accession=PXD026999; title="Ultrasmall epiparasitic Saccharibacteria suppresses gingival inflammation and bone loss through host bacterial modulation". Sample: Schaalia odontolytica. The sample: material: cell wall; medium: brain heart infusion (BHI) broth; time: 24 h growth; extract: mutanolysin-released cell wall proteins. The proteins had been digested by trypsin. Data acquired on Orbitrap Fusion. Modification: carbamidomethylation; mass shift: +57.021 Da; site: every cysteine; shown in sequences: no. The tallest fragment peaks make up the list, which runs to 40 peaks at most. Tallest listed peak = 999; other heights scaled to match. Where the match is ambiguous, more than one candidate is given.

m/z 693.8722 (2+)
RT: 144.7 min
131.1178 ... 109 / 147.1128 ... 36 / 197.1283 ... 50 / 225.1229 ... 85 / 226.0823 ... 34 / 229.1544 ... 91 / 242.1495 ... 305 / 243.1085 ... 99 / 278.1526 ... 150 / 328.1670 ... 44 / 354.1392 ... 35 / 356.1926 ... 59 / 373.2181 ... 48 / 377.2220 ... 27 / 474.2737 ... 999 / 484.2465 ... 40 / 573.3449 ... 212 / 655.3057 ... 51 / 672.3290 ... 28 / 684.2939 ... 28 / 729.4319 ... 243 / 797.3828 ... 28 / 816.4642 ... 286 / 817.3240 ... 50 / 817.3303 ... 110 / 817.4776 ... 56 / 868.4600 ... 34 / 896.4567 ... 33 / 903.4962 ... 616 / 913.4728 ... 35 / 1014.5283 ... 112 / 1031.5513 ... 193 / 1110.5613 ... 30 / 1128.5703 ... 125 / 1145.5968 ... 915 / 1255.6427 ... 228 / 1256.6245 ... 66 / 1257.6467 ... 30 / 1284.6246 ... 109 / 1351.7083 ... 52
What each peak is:
- y1 +K, 147.1128
- y2 +M, 278.1526
- y3 +V, 377.2220
- y4 +P, 474.2737
- y5 +V, 573.3449
- y7 +GV, 729.4319
- y8 +S, 816.4642
- y9 +S, 903.4962
- y10 +Q, 1031.5513
- y11 +N, 1145.5968
- b2 +IQ, 242.1495
- b3 +N, 356.1926
- b4 +Q, 484.2465
- b9, 913.4728
- y10-NH3, 1014.5283
- y11-NH3, 1128.5703
- y12-H2O, 1255.6427
- y12-NH3, 1256.6245
- b2-NH3, 225.1229
- b8-NH3, 797.3828
- int. VP, 197.1283
- int. QN, 243.1085
- int. PVM, 328.1670
Sequences that fit:
1) IQNQSSGVVPVMK (99%)
Elemental formula: C59H103N17O19S; Monoisotopic mass: 1385.7337 Da; Precursor error: -2.8 ppm; Share of listed intensity explained: 84%; Cleavages seen: 10 of 12; Measured neutral mass: 1385.730 Da; Order not shown by the fragments: I1-Q2, G7-V8